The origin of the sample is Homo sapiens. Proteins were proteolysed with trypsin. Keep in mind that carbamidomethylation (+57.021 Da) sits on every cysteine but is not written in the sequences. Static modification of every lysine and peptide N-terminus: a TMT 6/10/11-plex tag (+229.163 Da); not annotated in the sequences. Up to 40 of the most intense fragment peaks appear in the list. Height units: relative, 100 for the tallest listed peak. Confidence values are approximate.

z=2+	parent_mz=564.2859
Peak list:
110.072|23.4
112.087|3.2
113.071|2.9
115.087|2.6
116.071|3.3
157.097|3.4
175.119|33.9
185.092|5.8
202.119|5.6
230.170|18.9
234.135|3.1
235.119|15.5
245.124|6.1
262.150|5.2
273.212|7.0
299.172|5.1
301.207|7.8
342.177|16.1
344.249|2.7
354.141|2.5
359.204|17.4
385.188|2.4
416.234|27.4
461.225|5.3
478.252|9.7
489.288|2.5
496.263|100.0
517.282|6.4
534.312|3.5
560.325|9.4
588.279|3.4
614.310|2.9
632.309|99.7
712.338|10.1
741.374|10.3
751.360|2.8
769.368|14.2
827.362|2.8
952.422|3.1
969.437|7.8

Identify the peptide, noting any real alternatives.
ADTDHPSR (prob. 0.99)

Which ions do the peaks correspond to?
H immonium 110.072, R-NH3 immonium 112.087, internal-PS-CO 157.097, y1 175.119, internal-PS 185.092, cleaved tag 230.170, internal-HP 235.119, y2-NH3 245.124, y2 262.150, a1 273.212, b1 301.207, y3-NH3 342.177, internal-TDH 354.141, y3 359.204, b5²⁺ 385.188, b2 416.234, y4-H2O 478.252, a3 489.288, y4 496.263, b3 517.282, b4 632.309, y6 712.338, a5 741.374, b5-H2O 751.360, b5 769.368, y7 827.362